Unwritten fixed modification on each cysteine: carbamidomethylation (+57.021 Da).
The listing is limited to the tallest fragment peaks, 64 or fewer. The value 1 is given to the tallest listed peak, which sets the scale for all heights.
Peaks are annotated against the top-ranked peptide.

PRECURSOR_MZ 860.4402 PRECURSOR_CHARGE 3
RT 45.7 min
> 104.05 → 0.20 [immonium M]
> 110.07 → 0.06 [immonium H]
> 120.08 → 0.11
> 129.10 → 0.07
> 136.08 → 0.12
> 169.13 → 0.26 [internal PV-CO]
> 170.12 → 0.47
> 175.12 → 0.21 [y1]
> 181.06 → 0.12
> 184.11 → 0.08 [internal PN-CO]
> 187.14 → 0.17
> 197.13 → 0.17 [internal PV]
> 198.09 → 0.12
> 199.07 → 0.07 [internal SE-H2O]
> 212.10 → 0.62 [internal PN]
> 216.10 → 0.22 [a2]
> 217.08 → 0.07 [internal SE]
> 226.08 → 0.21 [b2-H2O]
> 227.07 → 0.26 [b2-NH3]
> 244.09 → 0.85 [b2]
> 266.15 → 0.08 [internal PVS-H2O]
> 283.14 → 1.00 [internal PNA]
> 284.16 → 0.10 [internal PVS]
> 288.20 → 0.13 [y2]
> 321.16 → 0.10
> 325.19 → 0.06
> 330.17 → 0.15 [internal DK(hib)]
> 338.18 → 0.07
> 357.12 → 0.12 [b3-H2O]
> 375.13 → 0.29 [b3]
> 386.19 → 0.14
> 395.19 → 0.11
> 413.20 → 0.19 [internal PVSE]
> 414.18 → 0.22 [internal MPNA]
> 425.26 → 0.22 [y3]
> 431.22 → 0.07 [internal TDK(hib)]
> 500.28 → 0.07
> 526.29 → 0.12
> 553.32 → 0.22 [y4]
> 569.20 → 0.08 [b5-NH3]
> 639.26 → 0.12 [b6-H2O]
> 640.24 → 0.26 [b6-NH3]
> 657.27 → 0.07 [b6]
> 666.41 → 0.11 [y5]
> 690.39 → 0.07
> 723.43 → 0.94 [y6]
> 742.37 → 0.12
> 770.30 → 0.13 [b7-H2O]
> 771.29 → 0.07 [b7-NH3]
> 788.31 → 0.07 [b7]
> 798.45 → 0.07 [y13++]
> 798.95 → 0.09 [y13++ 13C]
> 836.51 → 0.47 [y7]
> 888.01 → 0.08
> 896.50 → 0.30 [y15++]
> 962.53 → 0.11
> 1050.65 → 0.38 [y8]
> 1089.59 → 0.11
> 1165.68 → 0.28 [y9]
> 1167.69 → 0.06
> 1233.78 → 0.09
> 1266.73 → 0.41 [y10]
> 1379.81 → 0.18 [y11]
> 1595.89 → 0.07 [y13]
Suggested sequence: QDMPNAMPVSELTDK(hib)LGLQHLR (prob. 90%)
PTMs: hydroxyisobutyrylation on K15
Calculated mass: 2578.2883 Da
Precursor error: +4.0 ppm
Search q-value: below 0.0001
From protein: ADP-ribosylation factor 5 (Arf5, P84084)
Position in protein: 128-149
Observed mass: 2578.299 Da
Order not fixed by the main ion series: Q1-D2, P4-A6, P8-V9, S10-E11

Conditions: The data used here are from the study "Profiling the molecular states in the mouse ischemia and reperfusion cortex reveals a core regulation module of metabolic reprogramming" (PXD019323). The sample is from Mus musculus. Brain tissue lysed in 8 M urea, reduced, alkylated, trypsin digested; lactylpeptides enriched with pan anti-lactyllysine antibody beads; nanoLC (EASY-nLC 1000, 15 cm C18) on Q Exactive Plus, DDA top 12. The proteins had been digested by trypsin. Note that the data were acquired on Q Exactive Plus with HCD fragmentation.